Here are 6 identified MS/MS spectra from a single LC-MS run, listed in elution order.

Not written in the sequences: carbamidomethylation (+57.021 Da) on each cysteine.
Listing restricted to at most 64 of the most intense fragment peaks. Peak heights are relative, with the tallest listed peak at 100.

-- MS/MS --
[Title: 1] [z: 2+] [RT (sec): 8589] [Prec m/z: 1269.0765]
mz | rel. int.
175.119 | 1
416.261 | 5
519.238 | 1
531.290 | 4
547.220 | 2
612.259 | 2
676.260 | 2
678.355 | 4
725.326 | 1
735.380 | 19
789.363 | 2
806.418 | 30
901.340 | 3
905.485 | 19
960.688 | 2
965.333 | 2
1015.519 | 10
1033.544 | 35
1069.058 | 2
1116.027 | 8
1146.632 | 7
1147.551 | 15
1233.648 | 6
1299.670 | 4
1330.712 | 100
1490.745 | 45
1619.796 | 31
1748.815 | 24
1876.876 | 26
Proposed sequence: GNAPSSM[Oxidation]GAEECPSIQVAGFDLQR (prob. 99%)
Bonds covered: 15 of 23 | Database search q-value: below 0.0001 | Organism: Toxoplasma gondii | Order not shown by the fragments: G1-M7, G8-A9, L22-Q23
Annotated peaks:
- 175.119: y1 +R
- 416.261: y3 +LQ
- 531.290: y4 +D
- 678.355: y5 +F
- 735.380: y6 +G
- 806.418: y7 +A
- 905.485: y8 +V
- 1033.544: y9 +Q
- 1146.632: y10 +I
- 1233.648: y11 +S
- 1330.712: y12 +P
- 1490.745: y13 +C
- 1619.796: y14 +E
- 1748.815: y15 +E
- 1876.876: y17 +GA
- 725.326: b9-CH4SO
- 901.340: b10-NH3
- 547.220: int. PSSM[Oxidation]GA

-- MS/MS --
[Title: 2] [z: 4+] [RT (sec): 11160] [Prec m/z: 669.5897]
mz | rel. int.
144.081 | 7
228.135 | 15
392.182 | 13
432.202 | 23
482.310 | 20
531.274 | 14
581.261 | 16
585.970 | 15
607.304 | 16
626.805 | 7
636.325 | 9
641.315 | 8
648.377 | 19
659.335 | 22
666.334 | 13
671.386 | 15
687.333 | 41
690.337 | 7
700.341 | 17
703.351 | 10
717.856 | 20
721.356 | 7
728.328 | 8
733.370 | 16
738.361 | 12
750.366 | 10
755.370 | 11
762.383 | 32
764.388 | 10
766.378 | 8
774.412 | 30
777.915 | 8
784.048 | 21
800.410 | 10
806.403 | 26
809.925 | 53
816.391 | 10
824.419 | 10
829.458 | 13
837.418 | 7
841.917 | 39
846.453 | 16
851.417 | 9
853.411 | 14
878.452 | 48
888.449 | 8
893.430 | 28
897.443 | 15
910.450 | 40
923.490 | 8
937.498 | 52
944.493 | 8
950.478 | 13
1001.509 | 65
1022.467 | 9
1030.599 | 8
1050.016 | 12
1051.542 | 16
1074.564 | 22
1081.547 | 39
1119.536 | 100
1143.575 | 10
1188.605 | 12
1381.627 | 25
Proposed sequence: LNVSVDDIHALVM[Oxidation]GGHGDTM[Oxidation]VPLPR (prob. 90%)
Bonds covered: 10 of 24 | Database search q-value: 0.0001 | Order not shown by the fragments: V3-I8, L11-M13, G14-H16, T19-V21, P22-R25
Annotated peaks:
- 482.310: y4
- 829.458: y7 +TM[Oxidation]V
- 944.493: y8 +D
- 1001.509: y9 +G
- 626.805: y12++ +GGH
- 806.403: y15++ +LVM[Oxidation]
- 841.917: y16++ +A
- 910.450: y17++ +H
- 607.304: y17+++
- 641.315: y24++++
- 228.135: b2 +LN
- 1074.564: y10-CH4SO
- 1188.605: y12-CH4SO
- 1381.627: y13-H2O
- 809.925: y16-CH4SO++
- 878.452: y17-CH4SO++

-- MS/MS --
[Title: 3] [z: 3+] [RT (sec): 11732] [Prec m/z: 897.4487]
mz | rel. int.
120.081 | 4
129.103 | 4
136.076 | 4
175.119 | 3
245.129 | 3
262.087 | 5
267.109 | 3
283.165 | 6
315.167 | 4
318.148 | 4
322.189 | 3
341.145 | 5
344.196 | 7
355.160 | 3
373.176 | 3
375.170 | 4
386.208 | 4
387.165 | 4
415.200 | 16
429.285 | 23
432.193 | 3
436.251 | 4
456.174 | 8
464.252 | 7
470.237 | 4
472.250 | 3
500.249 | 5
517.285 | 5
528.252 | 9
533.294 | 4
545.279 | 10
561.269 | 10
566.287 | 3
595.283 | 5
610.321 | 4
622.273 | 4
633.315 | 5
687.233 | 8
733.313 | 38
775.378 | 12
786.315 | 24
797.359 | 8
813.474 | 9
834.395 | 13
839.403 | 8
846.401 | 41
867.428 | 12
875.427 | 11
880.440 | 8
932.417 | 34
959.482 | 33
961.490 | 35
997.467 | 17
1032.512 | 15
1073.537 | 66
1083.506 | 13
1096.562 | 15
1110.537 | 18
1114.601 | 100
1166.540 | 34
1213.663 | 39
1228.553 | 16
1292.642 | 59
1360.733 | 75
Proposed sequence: GIM[Oxidation]NLPNEDCAVFVGMLQQQPGKK (prob. 90%)
Bonds covered: 8 of 23 | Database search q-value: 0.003 | Organism: Toxoplasma gondii | Order not shown by the fragments: G1-M3, P6-V12, G15-L17, P21-K24
Annotated peaks:
- 429.285: y4
- 813.474: y7 +QQQ
- 1114.601: y10 +GML
- 1213.663: y11 +V
- 1360.733: y12 +F
- 1073.537: y19++
- 318.148: b3 +GIM[Oxidation]
- 432.193: b4 +N
- 545.279: b5 +L
- 129.103: y1-H2O
- 959.482: y17-NH3++
- 528.252: b5-NH3
- 517.285: a5
- 341.145: int. PNE
- 375.170: int. IM[Oxidation]N
- 456.174: int. PNED
- 120.081: Imm-F

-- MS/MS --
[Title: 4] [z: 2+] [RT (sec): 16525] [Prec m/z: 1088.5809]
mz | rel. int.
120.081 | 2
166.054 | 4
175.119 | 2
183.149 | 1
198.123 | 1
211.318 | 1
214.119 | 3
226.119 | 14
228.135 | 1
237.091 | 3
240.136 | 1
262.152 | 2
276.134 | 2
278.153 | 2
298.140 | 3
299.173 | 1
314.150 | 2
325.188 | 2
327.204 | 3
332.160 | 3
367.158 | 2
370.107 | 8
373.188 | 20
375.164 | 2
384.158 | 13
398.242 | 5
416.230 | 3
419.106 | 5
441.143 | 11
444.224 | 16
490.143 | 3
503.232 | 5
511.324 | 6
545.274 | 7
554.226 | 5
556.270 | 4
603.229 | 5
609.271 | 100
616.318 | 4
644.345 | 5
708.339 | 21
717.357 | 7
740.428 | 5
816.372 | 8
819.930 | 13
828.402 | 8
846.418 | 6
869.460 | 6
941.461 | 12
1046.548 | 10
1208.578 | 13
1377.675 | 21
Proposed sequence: VNIAIQTIM[Oxidation]NQLIVPQFAM[Oxidation] (prob. 99%)
Bonds covered: 10 of 18 | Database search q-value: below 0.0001 | Organism: Toxoplasma gondii | Order not shown by the fragments: V1-N2, Q6-T7, I8-I13, P15-Q16
Annotated peaks:
- 166.054: y1 +M[Oxidation]
- 237.091: y2 +A
- 384.158: y3 +F
- 609.271: y5 +PQ
- 708.339: y6 +V
- 214.119: b2 +VN
- 327.204: b3 +I
- 398.242: b4 +A
- 511.324: b5 +I
- 740.428: b7 +QT
- 545.274: y5-CH4SO
- 644.345: y6-CH4SO
- 299.173: int. NIA
- 325.188: int. VPQ
- 373.188: int. PQF
- 444.224: int. PQFA
- 503.232: int. IM[Oxidation]NQ
- 120.081: Imm-F

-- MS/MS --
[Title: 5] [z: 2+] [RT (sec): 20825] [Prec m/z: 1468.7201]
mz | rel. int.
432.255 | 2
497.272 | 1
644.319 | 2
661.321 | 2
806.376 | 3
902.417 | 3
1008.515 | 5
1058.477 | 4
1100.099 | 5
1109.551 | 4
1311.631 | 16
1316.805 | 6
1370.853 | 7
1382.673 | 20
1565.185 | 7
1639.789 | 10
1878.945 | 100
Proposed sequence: FLGQGSAYYAPAASAVAMATSFLNDEKR (prob. 90%)
Bonds covered: 8 of 27 | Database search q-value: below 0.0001 | Organism: Toxoplasma gondii | Order not shown by the fragments: F1-A7, Y8-A10, P11-A13, S14-V16, M18-A19, S21-D25, E26-R28
Annotated peaks:
- 432.255: y3 +EKR
- 1008.515: y8
- 1109.551: y9 +T
- 1311.631: y11 +MA
- 1382.673: y12 +A
- 1639.789: y15 +SAV
- 1878.945: y18 +PAA
- 661.321: b7
- 1058.477: b10 +YYA
- 806.376: b8-H2O
- 497.272: int. PAASAV

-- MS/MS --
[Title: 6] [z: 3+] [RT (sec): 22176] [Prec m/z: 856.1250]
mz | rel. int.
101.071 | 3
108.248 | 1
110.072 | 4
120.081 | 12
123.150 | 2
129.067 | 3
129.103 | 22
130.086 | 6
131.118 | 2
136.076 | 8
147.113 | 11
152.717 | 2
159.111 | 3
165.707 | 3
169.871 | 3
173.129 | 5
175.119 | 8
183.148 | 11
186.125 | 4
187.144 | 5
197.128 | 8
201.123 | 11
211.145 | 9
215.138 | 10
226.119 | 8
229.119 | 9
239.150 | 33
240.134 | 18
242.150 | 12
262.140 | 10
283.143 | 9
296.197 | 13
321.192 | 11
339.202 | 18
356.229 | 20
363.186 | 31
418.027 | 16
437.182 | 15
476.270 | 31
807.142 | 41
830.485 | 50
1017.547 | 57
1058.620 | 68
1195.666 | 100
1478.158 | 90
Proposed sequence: QKVEEELNKICHDILQLLTDK (prob. 90%)
Bonds covered: 7 of 20 | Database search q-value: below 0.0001 | Organism: Toxoplasma gondii | Order not shown by the fragments: Q1-V3, E4-C11, D13-L17
Annotated peaks:
- 147.113: y1 +K
- 262.140: y2 +D
- 363.186: y3 +T
- 476.270: y4 +L
- 1058.620: y9
- 1195.666: y10 +H
- 356.229: b3 +QKV
- 129.103: y1-H2O
- 130.086: y1-NH3
- 239.150: b2-H2O
- 240.134: b2-NH3
- 339.202: b3-NH3
- 101.071: a1
- 187.144: int. LT-CO
- 197.128: int. LT-H2O
- 201.123: int. VE-CO
- 215.138: int. LT
- 229.119: int. VE
- 242.150: int. LQ
- 110.072: Imm-H

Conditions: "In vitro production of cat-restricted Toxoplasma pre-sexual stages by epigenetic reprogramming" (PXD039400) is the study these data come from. The study covers Homo sapiens and Toxoplasma gondii RH. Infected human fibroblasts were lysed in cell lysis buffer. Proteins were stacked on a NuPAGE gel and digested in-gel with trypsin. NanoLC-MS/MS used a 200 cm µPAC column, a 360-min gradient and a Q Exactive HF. Recorded for this sample: strain: RH AP2XII-1 mAID / AP2XI-2 mAID; material: infected human foreskin fibroblast cells; genotype: AP2XII-1 and AP2XI-2 conditional double knockdown (auxin-inducible degron); treatment: indole-3-acetic acid (AP2 depletion); time: 48 h; medium: DMEM with 10% fetal bovine serum. The sample was digested using trypsin. Tandem mass spectra were obtained on Q Exactive HF.